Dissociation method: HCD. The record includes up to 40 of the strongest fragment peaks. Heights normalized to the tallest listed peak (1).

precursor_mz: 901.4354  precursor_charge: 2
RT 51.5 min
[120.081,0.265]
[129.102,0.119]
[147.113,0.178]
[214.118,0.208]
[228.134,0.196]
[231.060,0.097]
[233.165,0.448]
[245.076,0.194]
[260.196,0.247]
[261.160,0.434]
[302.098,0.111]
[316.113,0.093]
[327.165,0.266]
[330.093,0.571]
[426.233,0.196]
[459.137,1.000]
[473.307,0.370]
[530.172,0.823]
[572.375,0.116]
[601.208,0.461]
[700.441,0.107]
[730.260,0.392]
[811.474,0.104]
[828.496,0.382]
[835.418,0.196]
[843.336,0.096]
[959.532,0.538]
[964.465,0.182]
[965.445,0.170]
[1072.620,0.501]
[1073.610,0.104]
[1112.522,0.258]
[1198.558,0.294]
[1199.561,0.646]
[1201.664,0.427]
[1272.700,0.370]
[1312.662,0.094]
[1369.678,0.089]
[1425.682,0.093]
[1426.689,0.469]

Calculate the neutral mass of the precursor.
In daltons, 1800.856, from (m/z − 1.00728) × 2.

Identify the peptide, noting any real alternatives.
[Acetyl]-GDDEAAELMQQVNVLK, near certain, 99%

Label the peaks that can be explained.
459.137 = b4 | 530.172 = b5 | 330.093 = b3 | 959.532 = y8 | 1072.620 = y9 | 601.208 = b6 | 1201.664 = y10 | 730.260 = b7 | 828.496 = y7 | 473.307 = y4 | 1272.700 = y11 | 260.196 = y2 | 214.118 = int. VN | 228.134 = int. QV | 245.076 = int. DE | 147.113 = y1 | 129.102 = y1-H2O | 572.375 = y5 | 302.098 = a3 | 700.441 = y6 | 811.474 = y7-NH3 | 231.060 = int. DD | 843.336 = b8 | 316.113 = int. DEA

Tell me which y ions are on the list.
y1, y2, y4, y5, y6, y7, y8, y9, y10 and y11.

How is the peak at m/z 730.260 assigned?
Assignment for m/z 730.260: b7, i.e. the first 7 residues (GDDEAAE), charge 1+.

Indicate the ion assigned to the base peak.
The peak at m/z 459.137 is the ion b4, which here means the first 4 residues (GDDE), charge 1+.

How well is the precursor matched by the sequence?
Compared with the calculated m/z (901.4355), the error amounts to -0.1 ppm.